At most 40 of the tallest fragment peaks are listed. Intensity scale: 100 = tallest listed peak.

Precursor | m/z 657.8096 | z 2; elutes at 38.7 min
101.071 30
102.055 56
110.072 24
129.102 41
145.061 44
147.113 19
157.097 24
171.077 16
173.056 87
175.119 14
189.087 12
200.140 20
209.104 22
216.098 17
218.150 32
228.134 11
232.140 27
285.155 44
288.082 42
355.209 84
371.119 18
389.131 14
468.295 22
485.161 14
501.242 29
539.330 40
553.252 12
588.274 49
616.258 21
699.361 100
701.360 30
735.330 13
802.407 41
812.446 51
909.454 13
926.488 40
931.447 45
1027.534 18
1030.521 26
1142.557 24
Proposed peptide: (carb)-EDTNLC(cam)AIHAK, probability 99%
Modified residues: carbamylation on the N-terminus and carbamidomethylation on C6 | Chemical formula: C53H87N17O20S | Calculated mass: 1313.6034 Da | Precursor error: +0.9 ppm | Matched intensity: 68% | Order not fixed by the main ion series: none
Fragment ions:
101.071 30 unknown
102.055 56 immonium E
110.072 24 immonium H
129.102 41 y1-18
145.061 44 a1
147.113 19 y1
157.097 24 unknown
171.077 16 unknown
173.056 87 b1
175.119 14 unknown
189.087 12 unknown
200.140 20 y2-18
209.104 22 internal HA
216.098 17 internal TN
218.150 32 y2
228.134 11 internal NL
232.140 27 unknown
285.155 44 unknown
288.082 42 b2
355.209 84 y3
371.119 18 b3-18
389.131 14 b3
468.295 22 y4
485.161 14 b4-18
501.242 29 unknown
539.330 40 y5
553.252 12 unknown
588.274 49 unknown
616.258 21 b5
699.361 100 y6
701.360 30 unknown
735.330 13 unknown
802.407 41 unknown
812.446 51 y7
909.454 13 y8-17
926.488 40 y8
931.447 45 unknown
1027.534 18 y9
1030.521 26 unknown
1142.557 24 y10

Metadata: Organism(s): Homo sapiens. For these spectra the fragmentation method was HCD.